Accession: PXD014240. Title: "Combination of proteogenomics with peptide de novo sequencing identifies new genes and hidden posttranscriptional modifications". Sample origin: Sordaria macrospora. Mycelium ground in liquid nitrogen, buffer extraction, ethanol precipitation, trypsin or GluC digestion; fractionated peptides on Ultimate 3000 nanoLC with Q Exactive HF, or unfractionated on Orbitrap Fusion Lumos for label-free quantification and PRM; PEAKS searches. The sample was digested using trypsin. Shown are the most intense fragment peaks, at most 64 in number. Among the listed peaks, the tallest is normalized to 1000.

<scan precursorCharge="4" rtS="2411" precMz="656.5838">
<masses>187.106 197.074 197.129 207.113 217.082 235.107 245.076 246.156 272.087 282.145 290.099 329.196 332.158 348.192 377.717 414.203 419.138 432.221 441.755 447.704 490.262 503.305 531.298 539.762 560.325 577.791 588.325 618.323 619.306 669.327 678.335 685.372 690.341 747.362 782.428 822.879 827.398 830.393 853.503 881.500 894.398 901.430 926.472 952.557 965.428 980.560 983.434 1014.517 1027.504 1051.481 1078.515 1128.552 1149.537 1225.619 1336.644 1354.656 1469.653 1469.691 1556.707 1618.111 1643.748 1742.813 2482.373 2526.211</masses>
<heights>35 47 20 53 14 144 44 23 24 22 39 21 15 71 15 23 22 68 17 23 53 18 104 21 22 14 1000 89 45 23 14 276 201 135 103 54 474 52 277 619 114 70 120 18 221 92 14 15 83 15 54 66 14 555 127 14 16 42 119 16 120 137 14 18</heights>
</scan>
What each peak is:
588.325 b5
881.500 b8
1225.619 y11
827.398 y7
853.503 a8
685.372 b6
690.341 y6
1742.813 y16
1336.644 y12-H2O
926.472 y8
1643.748 y15
1556.707 y14
531.298 b4
782.428 b7
980.560 b9
1027.504 y9
1128.552 y10
490.262 y4
619.306 y5
245.076 DE internal
1469.691 y13
290.099 SSD internal
187.106 VS internal
272.087 SSD-H2O internal
414.203 y7++
669.327 y12-NH3++
560.325 a5
419.138 SSDE internal
197.129 PV internal
503.305 a4
1354.656 y12
217.082 DE-CO internal
Rank 1: RQFVGPPVVSSDEPTTVHAETVDR, probability 0.99
Elemental formula: C113H179N33O39 | Calculated monoisotopic mass: 2622.3038 Da | Cleavages seen: 17 of 23 | From protein: ubiquitinyl hydrolase 1 (SMACR_08750, A0A8S9A009) | Protein positions: 1174-1197 | Neutral mass: 2622.306 Da | Residues the ladder does not order: R1-V4, T21-R24
Further peaks fit a co-eluting peptide: YALAM(+15.99)ESVGEAR [z=2] - b2 235.107, y2 246.156, b3 348.192, y4 432.221, y6 618.323, y7 747.362, y8 894.398, y9 965.428, y10 1078.515